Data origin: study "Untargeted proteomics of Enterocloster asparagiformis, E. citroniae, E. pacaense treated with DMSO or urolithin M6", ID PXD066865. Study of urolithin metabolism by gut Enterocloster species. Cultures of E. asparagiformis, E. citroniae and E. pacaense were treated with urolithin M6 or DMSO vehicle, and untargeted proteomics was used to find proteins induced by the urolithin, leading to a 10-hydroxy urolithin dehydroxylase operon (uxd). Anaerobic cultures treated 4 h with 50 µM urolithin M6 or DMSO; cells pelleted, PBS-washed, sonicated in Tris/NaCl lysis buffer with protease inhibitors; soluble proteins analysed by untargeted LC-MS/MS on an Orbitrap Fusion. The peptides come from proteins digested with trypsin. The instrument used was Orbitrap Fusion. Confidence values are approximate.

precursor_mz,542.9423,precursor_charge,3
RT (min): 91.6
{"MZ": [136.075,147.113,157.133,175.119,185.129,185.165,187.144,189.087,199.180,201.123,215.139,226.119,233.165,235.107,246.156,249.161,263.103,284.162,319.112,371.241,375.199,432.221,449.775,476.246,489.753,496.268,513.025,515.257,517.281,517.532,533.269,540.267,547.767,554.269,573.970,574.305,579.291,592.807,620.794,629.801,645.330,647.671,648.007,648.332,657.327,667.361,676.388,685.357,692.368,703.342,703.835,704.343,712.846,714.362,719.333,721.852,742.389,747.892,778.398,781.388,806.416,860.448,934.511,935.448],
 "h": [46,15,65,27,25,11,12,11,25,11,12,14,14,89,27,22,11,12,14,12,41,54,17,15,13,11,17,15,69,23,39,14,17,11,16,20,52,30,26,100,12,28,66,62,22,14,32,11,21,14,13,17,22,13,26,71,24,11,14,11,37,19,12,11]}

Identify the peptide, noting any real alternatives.
- ALEESYKNLFGEAR [99%]

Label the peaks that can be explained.
136.075 (Imm-Y); 157.133 (a2); 175.119 (y1); 185.129 (b2); 246.156 (y2); 375.199 (y3); 432.221 (y4); 579.291 (y5); 592.807 (y10(2+)); 648.332 (y11-H2O(2+)); 657.327 (y11(2+)); 692.368 (y6); 712.846 (y12-H2O(2+)); 721.852 (y12(2+)); 778.398 (y13(2+)); 806.416 (y7); 934.511 (y8); 935.448 (b8)